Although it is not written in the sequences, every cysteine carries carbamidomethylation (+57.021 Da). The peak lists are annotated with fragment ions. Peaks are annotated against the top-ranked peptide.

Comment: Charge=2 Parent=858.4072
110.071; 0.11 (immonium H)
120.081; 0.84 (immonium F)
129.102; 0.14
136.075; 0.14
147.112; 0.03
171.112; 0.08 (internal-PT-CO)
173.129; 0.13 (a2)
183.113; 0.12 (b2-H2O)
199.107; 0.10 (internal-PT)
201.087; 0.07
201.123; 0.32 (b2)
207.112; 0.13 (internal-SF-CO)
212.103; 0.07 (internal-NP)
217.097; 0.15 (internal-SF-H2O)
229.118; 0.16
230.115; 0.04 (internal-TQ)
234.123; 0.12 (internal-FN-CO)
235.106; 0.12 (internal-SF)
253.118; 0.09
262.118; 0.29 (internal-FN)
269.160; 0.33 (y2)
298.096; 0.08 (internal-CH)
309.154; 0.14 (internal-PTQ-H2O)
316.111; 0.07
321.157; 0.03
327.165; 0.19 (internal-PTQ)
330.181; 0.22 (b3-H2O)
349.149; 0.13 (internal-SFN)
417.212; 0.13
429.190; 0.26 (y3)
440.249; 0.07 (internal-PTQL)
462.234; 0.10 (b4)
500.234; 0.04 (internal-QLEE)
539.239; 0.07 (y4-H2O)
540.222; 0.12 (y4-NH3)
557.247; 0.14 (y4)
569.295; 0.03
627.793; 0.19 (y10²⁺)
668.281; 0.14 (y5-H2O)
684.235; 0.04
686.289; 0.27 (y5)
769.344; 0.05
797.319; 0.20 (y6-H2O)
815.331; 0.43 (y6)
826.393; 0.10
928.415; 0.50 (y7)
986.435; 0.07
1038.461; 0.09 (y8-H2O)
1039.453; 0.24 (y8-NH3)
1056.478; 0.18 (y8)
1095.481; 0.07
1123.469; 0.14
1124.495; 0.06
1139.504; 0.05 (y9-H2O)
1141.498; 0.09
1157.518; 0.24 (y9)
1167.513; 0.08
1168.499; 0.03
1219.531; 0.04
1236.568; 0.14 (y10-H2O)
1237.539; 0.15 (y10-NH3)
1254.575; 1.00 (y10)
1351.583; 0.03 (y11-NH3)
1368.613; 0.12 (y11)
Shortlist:
* LSFNPTQLEEQCHI, probability 99%
PTMs: only the fixed ones | Elemental formula: C74H114N20O25S | Cleavages seen: 11 of 13 | Protein: Beta-lactoglobulin (LGB, P02754) | Protein's organism: Bos taurus | Residues the ladder does not order: L1-S2, H13-I14

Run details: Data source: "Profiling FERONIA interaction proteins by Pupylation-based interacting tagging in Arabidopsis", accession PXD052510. Species: Arabidopsis thaliana. Sample details: strain: Col-0; extract: anti-FLAG immunoprecipitation of pupylated proteins. Digest: trypsin. Fragmentation by HCD; spectra measured on Orbitrap Fusion Lumos.